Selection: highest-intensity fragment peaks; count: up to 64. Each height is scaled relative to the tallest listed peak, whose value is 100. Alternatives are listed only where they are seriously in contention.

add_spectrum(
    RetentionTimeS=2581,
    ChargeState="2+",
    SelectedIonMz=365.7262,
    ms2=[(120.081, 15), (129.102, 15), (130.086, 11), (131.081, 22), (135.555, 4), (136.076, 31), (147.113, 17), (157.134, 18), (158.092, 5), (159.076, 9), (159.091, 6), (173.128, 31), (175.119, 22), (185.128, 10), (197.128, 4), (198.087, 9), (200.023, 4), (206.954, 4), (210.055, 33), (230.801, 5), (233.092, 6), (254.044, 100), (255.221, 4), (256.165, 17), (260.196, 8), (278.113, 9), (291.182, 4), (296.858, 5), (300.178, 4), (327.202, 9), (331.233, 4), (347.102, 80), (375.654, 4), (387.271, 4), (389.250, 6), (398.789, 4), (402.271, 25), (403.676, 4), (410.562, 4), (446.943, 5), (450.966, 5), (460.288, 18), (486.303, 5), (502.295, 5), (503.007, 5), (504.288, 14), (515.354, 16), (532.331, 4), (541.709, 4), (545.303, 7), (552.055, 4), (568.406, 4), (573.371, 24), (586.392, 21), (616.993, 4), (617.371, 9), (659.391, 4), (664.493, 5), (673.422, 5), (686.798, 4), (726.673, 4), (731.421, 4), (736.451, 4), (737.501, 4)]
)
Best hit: GSALAAIK, 99%
Theoretical neutral mass: 729.4385 Da
Mass error: -0.9 ppm
Share of listed intensity explained: 17%
Backbone bonds with an ion: 7 of 7
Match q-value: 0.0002
Protein's organism: Chlamydomonas reinhardtii
Precursor neutral mass: 729.438 Da
Order not shown by the fragments: none
Ion assignments: 129.102 -> y1-H2O | 130.086 -> y1-NH3 | 147.113 -> y1 | 198.087 -> b3-H2O | 260.196 -> y2 | 331.233 -> y3 | 402.271 -> y4 | 515.354 -> y5 | 586.392 -> y6 | 673.422 -> y7

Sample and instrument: organism=Chlamydomonas reinhardtii. Protease: trypsin. The instrument was Orbitrap Fusion.